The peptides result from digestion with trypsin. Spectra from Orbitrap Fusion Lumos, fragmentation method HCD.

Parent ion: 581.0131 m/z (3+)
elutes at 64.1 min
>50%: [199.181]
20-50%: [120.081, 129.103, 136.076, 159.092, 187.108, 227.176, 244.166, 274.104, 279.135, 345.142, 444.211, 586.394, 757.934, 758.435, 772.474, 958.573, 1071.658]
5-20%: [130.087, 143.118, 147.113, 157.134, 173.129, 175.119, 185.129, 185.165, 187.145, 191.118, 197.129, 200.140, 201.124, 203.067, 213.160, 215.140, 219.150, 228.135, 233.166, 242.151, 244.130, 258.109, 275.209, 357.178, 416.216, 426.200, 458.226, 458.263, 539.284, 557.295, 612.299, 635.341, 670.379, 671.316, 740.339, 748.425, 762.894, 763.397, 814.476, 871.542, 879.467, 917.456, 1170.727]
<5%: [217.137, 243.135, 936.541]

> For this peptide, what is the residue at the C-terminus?
It is lysine (K).

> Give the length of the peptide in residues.
The peptide has 16 residues.

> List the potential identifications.
1) LLSDAAVISVWPTIKK - 99%

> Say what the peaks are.
* 129.10 = y1-H2O
* 130.09 = y1-NH3
* 147.11 = y1
* 159.09 = imm W
* 173.13 = internal LS-CO
* 185.17 = internal VI-CO
* 187.11 = internal SV
* 187.15 = internal TI-CO
* 197.13 = internal TI-H2O
* 199.18 = a2
* 201.12 = internal LS
* 203.07 = internal SD
* 213.16 = internal VI
* 215.14 = internal TI
* 227.18 = b2
* 242.15 = internal AAV
* 258.11 = internal DAA
* 274.10 = internal SDA
* 275.21 = y2
* 345.14 = internal SDAA
* 357.18 = internal DAAV
* 586.39 = y5
* 670.38 = b7
* 757.93 = y14^2
* 758.44 = y14^2 13C
* 772.47 = y6
* 814.48 = y15^2
* 871.54 = y7
* 958.57 = y8
* 1071.66 = y9
* 1170.73 = y10

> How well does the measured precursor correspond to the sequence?
Calculated m/z 581.0135 implies an error of -0.6 ppm.